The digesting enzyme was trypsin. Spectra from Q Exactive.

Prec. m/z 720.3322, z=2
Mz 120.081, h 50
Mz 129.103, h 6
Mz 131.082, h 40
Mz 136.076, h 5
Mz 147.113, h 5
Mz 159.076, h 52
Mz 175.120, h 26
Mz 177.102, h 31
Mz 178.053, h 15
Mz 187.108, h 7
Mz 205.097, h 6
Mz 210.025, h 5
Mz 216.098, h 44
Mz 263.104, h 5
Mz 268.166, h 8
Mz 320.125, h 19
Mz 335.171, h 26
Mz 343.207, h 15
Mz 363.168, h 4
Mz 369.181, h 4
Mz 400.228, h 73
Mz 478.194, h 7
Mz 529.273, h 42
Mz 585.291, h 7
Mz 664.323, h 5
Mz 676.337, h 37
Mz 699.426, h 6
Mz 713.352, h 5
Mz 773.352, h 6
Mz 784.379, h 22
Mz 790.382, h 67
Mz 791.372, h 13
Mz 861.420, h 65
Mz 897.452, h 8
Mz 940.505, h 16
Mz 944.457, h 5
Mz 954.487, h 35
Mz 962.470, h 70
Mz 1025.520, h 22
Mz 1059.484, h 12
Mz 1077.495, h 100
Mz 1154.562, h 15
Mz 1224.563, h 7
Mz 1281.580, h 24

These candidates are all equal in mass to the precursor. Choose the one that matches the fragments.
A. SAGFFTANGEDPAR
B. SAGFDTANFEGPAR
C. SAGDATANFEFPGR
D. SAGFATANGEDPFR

B
In terms of matched b and y ions, the counts are 8 for A, 15 for B, 5 for C and 7 for D.

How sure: 99%
Identified fragments:
- 175.120: y1
- 343.207: y3
- 400.228: y4
- 529.273: y5
- 676.337: y6
- 790.382: y7
- 861.420: y8
- 962.470: y9
- 1077.495: y10
- 1224.563: y11
- 1281.580: y12
- 159.076: b2
- 216.098: b3
- 363.168: b4
- 478.194: b5
- 773.352: y7-NH3
- 944.457: y9-H2O
- 1059.484: y10-H2O
- 131.082: a2
- 335.171: a4
- 177.102: internal GF-CO
- 205.097: internal GF
- 263.104: internal FD
- 320.125: internal GFD
- 120.081: imm. F
Probably co-isolated: VSVEAGIAQSWHR, 2+, precursor 720.37. Ions: b2 187.108, y4 585.291, y5 713.352, y6 784.379, y8 954.487, y9 1025.520, y10 1154.562